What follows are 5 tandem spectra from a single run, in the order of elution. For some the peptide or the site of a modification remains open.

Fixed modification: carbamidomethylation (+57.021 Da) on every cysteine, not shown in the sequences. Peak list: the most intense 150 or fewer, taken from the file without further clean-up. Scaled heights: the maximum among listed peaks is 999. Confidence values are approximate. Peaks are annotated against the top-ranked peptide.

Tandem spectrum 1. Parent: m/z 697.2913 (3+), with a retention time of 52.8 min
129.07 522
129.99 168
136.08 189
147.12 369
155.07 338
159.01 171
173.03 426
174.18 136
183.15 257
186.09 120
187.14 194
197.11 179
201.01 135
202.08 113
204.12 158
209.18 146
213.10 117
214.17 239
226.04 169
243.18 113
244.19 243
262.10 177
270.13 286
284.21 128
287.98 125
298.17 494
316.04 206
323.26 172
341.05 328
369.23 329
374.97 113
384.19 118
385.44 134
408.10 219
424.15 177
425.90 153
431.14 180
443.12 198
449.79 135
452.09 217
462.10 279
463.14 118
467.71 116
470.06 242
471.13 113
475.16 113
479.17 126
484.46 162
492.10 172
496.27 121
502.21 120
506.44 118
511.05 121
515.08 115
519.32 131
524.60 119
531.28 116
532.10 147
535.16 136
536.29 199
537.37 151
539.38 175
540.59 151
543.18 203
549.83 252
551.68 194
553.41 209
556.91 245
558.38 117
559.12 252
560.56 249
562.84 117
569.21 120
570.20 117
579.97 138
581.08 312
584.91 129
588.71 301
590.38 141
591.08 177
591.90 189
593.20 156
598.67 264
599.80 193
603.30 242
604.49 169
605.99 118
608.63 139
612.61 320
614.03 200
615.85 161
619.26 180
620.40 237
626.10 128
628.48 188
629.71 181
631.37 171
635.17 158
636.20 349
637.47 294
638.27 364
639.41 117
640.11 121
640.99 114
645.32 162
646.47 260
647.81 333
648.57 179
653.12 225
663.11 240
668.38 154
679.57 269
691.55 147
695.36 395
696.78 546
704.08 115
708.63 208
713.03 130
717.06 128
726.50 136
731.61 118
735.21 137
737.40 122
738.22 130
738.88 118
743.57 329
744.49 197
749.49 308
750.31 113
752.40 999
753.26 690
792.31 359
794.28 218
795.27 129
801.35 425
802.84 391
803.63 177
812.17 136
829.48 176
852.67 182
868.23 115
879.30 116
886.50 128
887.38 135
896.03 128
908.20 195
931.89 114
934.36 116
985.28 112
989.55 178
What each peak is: 129.07 -> y1-H2O | 147.12 -> y1 | 173.03 -> a2 | 201.01 -> b2 | 316.04 -> b3 | 462.10 -> y4 | 463.14 -> y4 iso1 | 588.71 -> y11-H3PO4++ | 636.20 -> y6 | 749.49 -> y7 | 750.31 -> y7 iso1 | 752.40 -> y14-H3PO4++ or y13++ | 801.35 -> y14++ | 802.84 -> y15-H3PO4++ | 887.38 -> y16++
Peptide: EADATPDDDRSS[+79.9663]ISSNSNK picked at isotope +1 (tentative, 45%) / EADATPDDDRS[+79.9663]SISSNSNK picked at isotope +1 (tentative, 45%) / anything else (doubtful, 10%)
Localization is not certain.
Precursor neutral mass: 2088.852 Da (M+1 peak)

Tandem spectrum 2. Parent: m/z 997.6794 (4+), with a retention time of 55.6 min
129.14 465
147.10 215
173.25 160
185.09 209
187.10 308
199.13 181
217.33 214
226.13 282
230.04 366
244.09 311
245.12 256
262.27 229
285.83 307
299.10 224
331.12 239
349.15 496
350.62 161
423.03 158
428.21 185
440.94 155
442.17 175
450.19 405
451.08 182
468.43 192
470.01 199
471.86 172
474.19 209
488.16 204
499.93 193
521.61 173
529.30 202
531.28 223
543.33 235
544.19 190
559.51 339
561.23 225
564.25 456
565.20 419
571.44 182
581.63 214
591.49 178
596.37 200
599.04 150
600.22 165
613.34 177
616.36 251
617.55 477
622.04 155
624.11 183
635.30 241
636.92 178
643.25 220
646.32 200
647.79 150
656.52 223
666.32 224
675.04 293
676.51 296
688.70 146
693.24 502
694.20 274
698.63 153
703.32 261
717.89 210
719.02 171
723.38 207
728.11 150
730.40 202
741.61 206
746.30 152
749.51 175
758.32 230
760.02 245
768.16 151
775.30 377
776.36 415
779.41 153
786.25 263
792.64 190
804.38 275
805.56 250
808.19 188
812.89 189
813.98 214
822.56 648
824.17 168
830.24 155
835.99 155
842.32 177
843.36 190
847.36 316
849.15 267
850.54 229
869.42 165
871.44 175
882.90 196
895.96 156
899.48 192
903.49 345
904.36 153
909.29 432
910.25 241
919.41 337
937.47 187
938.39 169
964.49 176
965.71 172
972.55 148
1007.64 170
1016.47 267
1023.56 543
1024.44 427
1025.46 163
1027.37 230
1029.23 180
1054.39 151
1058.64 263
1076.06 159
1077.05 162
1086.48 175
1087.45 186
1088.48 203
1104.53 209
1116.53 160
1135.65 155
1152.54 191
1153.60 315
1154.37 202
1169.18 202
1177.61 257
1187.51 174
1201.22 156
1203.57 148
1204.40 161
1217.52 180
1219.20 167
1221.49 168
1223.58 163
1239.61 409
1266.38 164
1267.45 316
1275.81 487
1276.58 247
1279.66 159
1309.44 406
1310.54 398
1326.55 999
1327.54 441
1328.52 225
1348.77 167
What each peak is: 129.14 -> y1-H2O | 147.10 -> y1 | 187.10 -> b2 | 262.27 -> y2 | 349.15 -> y3 | 450.19 -> y4 | 531.28 -> b5 | 564.25 -> y5 | 617.55 -> b11++ | 646.32 -> b6 | 693.24 -> y6 | 694.20 -> y6 iso1 | 775.30 -> b7 | 822.56 -> y7 | 903.49 -> b8 | 904.36 -> b8 iso1 | 909.29 -> y8 | 910.25 -> y8 iso1 | 919.41 -> y25+++ | 1023.56 -> y9 | 1024.44 -> y9 iso1 | 1027.37 -> y18++ or b28+++ | 1086.48 -> b10-H2O | 1104.53 -> b10 | 1152.54 -> y10 | 1153.60 -> b21++ | 1177.61 -> y21++ | 1239.61 -> y11 | 1326.55 -> y12 | 1327.54 -> y12 iso1
Peptide: VSTKDDEQSNEDNATANN[+0.9840]QKDENISSENSEENTSDK (doubtful, 30%) / VSTKDDEQSNEDNATAN[+0.9840]NQKDENISSENSEENTSDK (doubtful, 20%) / VSTKDDEQSNEDNATANNQ[+0.9840]KDENISSENSEENTSDK (doubtful, 15%) / VSTKDDEQSNEDN[+0.9840]ATANNQKDENISSENSEENTSDK (doubtful, 10%) / anything else (doubtful, 25%)
Localization is not certain.
Precursor neutral mass: 3986.688 Da

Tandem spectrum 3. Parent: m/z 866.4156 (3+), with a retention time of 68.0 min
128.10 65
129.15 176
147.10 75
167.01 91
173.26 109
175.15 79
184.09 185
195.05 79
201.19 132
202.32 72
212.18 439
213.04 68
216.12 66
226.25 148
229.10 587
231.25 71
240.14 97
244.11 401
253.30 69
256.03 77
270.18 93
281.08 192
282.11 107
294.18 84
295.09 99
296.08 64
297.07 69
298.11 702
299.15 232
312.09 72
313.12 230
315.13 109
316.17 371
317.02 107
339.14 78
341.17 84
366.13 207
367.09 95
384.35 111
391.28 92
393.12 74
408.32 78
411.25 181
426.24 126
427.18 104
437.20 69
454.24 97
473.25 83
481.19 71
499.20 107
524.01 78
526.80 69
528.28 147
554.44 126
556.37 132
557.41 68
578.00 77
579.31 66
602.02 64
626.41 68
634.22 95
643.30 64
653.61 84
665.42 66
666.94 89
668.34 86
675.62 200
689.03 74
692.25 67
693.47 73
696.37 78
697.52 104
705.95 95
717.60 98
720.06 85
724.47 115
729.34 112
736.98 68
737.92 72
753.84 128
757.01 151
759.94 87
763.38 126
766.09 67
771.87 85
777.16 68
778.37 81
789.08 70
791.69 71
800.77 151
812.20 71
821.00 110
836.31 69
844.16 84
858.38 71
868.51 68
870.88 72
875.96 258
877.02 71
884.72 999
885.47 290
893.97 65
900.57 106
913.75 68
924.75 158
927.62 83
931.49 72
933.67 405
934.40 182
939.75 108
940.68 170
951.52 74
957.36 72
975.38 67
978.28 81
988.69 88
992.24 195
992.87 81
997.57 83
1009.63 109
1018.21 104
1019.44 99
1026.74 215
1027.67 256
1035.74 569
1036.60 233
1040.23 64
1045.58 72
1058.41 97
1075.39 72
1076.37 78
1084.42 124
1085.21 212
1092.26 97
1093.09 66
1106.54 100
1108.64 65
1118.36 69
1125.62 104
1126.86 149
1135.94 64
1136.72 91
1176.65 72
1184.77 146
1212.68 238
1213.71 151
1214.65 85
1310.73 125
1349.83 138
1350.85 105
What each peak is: 129.15 -> y1-H2O | 147.10 -> y1 | 201.19 -> a2 | 212.18 -> b2-NH3 | 229.10 -> b2 | 244.11 -> y2 | 298.11 -> b3-H2O | 313.12 -> y3-H3PO4 | 316.17 -> b3 | 411.25 -> y3 or b4-H2O | 426.24 -> y4-H3PO4 | 499.20 -> b5-NH3 or y8++ | 554.44 -> y5-H3PO4 | 668.34 -> y6-H3PO4 | 675.62 -> y12-H3PO4++ | 724.47 -> y12++ | 736.98 -> b14++ | 800.77 -> b15++ or y14-H3PO4++ | 884.72 -> y16-H3PO4++ or y15++ | 933.67 -> y16++ | 992.24 -> y18-H3PO4++ | 997.57 -> y17++ | 1035.74 -> y19-H3PO4++ | 1092.26 -> y20-H3PO4++ | 1106.54 -> y9-H2O | 1125.62 -> y10-H3PO4 | 1176.65 -> b22-H3PO4++ | 1184.77 -> y21++ | 1212.68 -> y11-H3PO4 | 1213.71 -> y11-H3PO4 iso1 | 1310.73 -> y11
Peptide: NNSISSQPASYHSVQETNKIS[+79.9663]PK picked at isotope +1 (confident, 99%)
Cleavages seen: 9 of 22; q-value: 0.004; Precursor neutral mass: 2596.225 Da (M+1 peak); Stretches of unproven order: I4-S6, P8-Y11, S13-V14, Q15-S21

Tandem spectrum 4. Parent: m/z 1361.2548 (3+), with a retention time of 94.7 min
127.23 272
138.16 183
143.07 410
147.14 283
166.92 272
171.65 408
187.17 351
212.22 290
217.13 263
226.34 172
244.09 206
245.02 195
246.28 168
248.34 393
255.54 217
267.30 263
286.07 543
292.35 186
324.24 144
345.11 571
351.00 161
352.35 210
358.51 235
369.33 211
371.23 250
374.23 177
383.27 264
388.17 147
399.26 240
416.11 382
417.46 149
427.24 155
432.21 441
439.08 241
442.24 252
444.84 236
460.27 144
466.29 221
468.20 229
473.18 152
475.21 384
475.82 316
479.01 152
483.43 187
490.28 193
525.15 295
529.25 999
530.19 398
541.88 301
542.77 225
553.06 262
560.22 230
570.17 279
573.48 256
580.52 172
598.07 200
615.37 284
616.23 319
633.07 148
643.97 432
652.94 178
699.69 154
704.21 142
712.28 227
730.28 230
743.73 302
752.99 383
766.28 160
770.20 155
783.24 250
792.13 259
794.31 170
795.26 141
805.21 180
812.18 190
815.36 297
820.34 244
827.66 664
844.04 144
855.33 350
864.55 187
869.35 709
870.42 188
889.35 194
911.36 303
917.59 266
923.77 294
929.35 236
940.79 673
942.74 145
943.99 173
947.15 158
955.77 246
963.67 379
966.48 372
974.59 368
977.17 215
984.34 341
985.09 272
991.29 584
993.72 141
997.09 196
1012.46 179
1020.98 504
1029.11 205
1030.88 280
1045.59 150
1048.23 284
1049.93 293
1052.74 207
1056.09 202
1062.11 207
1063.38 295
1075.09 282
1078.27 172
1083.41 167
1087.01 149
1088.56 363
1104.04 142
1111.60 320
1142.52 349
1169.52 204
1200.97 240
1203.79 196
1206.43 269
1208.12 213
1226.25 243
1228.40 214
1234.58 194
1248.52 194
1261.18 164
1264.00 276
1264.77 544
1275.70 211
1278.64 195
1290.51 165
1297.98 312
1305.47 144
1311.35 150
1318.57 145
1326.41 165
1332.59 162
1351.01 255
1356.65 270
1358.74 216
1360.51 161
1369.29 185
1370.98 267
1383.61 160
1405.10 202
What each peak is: 143.07 -> a2 | 147.14 -> y1 | 286.07 -> b3 | 345.11 -> y3 | 432.21 -> y4 | 529.25 -> y5 | 616.23 -> y6 | 855.33 -> b8-NH3 | 869.35 -> y9 | 870.42 -> y9 iso1
Peptide: GIDEDDLNLNFTDDEEGHDNVNNHS[+79.9663]QGHGPVSPSPTK picked at isotope +1 (tentative, 55%) / GIDEDDLNLNFT[+79.9663]DDEEGHDNVNNHSQGHGPVSPSPTK picked at isotope +1 (doubtful, 20%) / GIDEDDLNLNFTDDEEGHDNVNNHSQGHGPVS[+79.9663]PSPTK picked at isotope +1 (doubtful, 10%) / anything else (doubtful, 15%)
Localization is not certain.
Precursor neutral mass: 4080.743 Da (M+1 peak)

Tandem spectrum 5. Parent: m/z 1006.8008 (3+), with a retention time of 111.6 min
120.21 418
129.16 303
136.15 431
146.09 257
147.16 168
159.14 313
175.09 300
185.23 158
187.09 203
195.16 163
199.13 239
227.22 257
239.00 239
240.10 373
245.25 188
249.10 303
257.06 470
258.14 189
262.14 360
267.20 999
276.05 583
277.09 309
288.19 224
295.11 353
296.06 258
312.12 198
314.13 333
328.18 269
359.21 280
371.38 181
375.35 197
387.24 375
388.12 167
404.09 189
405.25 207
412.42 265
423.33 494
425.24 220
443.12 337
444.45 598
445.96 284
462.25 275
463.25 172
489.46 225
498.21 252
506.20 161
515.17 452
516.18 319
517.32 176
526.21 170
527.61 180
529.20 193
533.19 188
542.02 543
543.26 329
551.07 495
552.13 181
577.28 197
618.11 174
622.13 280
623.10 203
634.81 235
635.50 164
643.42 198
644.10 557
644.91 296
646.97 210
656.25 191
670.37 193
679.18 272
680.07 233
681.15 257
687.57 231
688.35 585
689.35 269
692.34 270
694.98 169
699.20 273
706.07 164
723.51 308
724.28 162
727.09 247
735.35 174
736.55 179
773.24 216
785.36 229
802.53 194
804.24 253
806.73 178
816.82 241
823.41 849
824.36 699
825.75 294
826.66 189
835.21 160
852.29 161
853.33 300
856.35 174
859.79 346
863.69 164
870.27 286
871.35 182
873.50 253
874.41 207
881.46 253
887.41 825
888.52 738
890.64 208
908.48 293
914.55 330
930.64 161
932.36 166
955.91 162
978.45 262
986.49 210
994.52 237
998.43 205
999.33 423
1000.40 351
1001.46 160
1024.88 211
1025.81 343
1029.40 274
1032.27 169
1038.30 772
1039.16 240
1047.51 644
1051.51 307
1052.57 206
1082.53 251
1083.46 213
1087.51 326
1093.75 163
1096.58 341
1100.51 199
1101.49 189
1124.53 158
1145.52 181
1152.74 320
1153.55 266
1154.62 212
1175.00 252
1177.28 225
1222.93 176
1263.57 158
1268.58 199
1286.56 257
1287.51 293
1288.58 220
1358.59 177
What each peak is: 120.21 -> imm. F | 262.14 -> y2 | 267.20 -> a2 | 295.11 -> b2 | 375.35 -> y3 | 423.33 -> b3 | 462.25 -> y4 | 670.37 -> y6-H2O or a5 | 688.35 -> y6 | 689.35 -> y6 iso1 | 692.34 -> y12++ | 785.36 -> y7-NH3 | 802.53 -> y7 | 823.41 -> y21+++ | 1047.51 -> y18++
Peptide: FFQQFEPSEEPTS[+79.9663]PTRQVNPESLDK picked at isotope +1 (fairly confident, 85%) / FFQQFEPSEEPT[+79.9663]SPTRQVNPESLDK picked at isotope +1 (doubtful, 10%)
Localization is not certain.
Cleavages seen: 10 of 24; Precursor neutral mass: 3017.381 Da (M+1 peak); Stretches of unproven order: F5-P7, S8-S13, P14-V18, P20-E21, D24-K25

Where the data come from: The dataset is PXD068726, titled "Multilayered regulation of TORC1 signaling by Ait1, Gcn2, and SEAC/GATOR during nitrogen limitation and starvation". Sampled organism(s): Saccharomyces cerevisiae. The study examines how the TORC1 regulators Ait1, Gcn2 and SEAC/GATOR tune TORC1 signalling in budding yeast as cells shift from glutamine to proline medium and then to complete nitrogen starvation. Phosphoproteomics, with total protein measured from the enrichment flow-through, is compared across mutant strains and nitrogen conditions. Proteins were cut into peptides with trypsin. What were the spectra measured on? Orbitrap Fusion Lumos. Fragments were measured at unit resolution, so match them within 0.5 m/z.